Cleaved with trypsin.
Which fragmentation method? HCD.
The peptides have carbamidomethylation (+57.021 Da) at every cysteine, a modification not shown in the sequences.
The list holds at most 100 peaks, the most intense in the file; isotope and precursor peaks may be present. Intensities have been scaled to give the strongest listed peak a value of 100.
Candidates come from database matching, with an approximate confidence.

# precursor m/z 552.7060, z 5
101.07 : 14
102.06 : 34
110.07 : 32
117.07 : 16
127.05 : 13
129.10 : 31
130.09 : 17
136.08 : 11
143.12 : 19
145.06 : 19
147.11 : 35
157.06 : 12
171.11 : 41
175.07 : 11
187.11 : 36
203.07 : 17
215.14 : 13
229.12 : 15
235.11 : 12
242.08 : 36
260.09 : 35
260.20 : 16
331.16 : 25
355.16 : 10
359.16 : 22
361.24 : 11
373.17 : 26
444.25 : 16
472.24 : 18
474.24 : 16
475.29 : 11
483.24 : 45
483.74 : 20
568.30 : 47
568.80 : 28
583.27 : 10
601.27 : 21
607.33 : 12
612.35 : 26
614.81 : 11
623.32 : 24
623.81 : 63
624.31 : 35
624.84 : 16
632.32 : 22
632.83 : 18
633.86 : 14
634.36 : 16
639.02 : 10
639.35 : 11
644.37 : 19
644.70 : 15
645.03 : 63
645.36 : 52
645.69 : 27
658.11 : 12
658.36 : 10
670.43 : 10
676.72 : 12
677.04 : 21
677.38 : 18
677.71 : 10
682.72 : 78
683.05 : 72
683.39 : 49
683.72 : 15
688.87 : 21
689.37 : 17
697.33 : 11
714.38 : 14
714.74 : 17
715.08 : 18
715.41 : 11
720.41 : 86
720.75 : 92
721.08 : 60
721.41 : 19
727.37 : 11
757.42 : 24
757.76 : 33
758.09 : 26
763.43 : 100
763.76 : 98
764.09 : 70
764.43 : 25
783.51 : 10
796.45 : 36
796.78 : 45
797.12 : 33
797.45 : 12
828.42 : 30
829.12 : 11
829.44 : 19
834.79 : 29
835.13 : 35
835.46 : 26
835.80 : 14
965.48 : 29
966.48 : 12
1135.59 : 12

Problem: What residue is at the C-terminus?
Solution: Lysine, written K.

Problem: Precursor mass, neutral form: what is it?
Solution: The calculation (m/z − 1.00728) × 5 returns 2758.494 Da.

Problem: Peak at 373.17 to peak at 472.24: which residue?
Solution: Between the peaks lies a gap of 99.07, matching valine (V), for which the residue mass is 99.07.

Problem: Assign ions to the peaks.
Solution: 101.07 [immonium Q], 102.06 [immonium E], 110.07 [immonium H], 117.07 [internal GS-28], 127.05 [internal GS-18], 129.10 [y1-18], 130.09 [y1-17], 143.12 [a2], 145.06 [internal GS], 147.11 [y1], 171.11 [b2], 175.07 [internal SD-28], 187.11 [internal SV], 203.07 [internal SD], 215.14 [internal TL], 229.12 [internal VE], 242.08 [internal GSD-18], 260.09 [internal GSD], 260.20 [y2], 355.16 [b4-18], 359.16 [internal GSDV], 361.24 [y3], 373.17 [b4], 444.25 [a5], 472.24 [b5], 474.24 [y8-18(2+)], 475.29 [y4], 483.24 [y8(2+)], 483.74 [y8(2+) iso1], 568.30 [y10(2+)], 568.80 [y10(2+) iso1], 583.27 [b6-18], 607.33 [y16(3+)], 612.35 [y5], 623.32 [y11-18(2+)], 623.81 [y11-17(2+)], 624.31 [y11-17(2+) iso1], 632.32 [y11(2+)], 632.83 [y11(2+) iso1], 633.86 [b12-18(2+)], 634.36 [b12-18(2+) iso1], 645.03 [y17(3+)], 645.36 [y17(3+) iso1], 645.69 [y17(3+) iso2], 682.72 [y18(3+)], 683.05 [y18(3+) iso1], 683.39 [y18(3+) iso2], 683.72 [y18(3+) iso3], 688.87 [y12(2+)], 689.37 [y12(2+) iso1], 720.41 [y19(3+)], 720.75 [y19(3+) iso1], 721.08 [y19(3+) iso2], 721.41 [y19(3+) iso3], 727.37 [y6], 763.43 [y20(3+)], 763.76 [y20(3+) iso1], 764.09 [y20(3+) iso2], 764.43 [y20(3+) iso3], 796.45 [y21(3+)], 796.78 [y21(3+) iso1], 797.12 [y21(3+) iso2], 797.45 [y21(3+) iso3], 828.42 [y7], 834.79 [y22(3+)], 835.13 [y22(3+) iso1], 835.46 [y22(3+) iso2], 835.80 [y22(3+) iso3], 965.48 [y8], 966.48 [y8 iso1], 1135.59 [y10]

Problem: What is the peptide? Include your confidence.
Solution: IGSDVELLLRTSVIQGIHTDHNTLK
Estimated probability: 99%

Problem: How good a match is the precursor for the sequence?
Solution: Taking 552.7068 as the calculated m/z, the error equals -1.5 ppm.

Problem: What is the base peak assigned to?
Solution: For m/z 763.43, the assignment is y20(3+): the last 20 residues (ELLLRTSVIQGIHTDHNTLK), charge 3+.

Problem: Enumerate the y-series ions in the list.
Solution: y1, y2, y3, y4, y5, y6, y7, y8, y10, y11, y12, y16, y17, y18, y19, y20, y21 and y22.

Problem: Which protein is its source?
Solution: Complex III assembly factor LYRM7 (LYRM7, Q5U5X0), residues 58 to 82.